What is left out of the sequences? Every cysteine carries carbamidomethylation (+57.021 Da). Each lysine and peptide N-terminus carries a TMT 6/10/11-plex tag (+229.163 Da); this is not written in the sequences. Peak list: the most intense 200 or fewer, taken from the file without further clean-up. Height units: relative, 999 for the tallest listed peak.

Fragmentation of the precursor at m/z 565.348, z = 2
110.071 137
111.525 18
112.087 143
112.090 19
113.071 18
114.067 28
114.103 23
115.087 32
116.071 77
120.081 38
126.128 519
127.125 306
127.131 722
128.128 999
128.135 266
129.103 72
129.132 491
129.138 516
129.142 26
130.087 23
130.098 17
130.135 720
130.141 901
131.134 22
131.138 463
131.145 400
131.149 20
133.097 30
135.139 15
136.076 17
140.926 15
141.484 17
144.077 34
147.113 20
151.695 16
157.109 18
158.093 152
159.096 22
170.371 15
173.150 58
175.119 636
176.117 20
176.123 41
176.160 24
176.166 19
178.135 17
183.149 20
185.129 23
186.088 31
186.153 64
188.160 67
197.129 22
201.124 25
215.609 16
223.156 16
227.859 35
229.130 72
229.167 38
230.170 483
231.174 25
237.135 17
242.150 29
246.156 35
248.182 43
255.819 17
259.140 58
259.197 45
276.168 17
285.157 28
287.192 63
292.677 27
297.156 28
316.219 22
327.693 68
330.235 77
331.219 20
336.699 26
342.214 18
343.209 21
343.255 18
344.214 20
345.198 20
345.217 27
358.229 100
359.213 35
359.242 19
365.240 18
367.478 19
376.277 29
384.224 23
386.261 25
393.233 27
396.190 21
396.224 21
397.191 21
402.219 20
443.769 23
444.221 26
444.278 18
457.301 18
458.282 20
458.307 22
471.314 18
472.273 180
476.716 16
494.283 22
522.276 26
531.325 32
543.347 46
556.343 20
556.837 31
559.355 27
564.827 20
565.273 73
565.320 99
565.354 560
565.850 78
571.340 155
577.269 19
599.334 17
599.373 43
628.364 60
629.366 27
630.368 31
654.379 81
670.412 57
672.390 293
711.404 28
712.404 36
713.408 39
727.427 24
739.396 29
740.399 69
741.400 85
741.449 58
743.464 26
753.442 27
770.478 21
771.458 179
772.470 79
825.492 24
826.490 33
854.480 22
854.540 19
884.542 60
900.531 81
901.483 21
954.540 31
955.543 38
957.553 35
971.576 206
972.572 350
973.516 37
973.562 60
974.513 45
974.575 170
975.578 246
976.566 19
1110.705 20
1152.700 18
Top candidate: GANVTVIAR
P(correct): 99%
Calculated mass: 1128.6818 Da; Backbone bonds with an ion: 8 of 8; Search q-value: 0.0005; Species: Drosophila melanogaster
Peak annotations:
112.09: Imm-R-17
126.13: tag reporter
127.13: tag reporter
127.13: tag reporter
128.13: tag reporter
128.14: tag reporter
129.13: tag reporter
129.14: tag reporter
129.14: tag reporter
130.14: tag reporter
130.14: tag reporter
131.13: tag reporter
131.14: tag reporter
131.15: tag reporter
131.15: tag reporter
157.11: y1-18
158.09: y1-17
159.10: y1-17 M+1
175.12: y1
176.12: y1 M+1
229.13: y2-17
230.17: cleaved tag
231.17: cleaved tag M+1
246.16: y2
259.20: a1
285.16: internal ANV
287.19: b1
330.24: a2
342.21: y3-17
358.23: b2
359.24: y3
444.28: a3
458.31: y4
472.27: b3
543.35: a4
556.34: prec-18^2
556.84: prec-17^2
559.36: y5
571.34: b4
654.38: b5-18
672.39: b5
743.46: a6
753.44: b6-18
771.46: b6
825.49: y8-18
884.54: b7

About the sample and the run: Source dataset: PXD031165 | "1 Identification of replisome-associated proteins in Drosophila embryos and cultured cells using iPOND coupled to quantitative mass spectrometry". Organism: Drosophila melanogaster. Sample details: extract: iPOND streptavidin pull-down of EdU-labelled nascent chromatin; multiplexed conditions: EdU pulse and thymidine chase replicates. Cleavage enzyme: trypsin. Fragmentation method: HCD.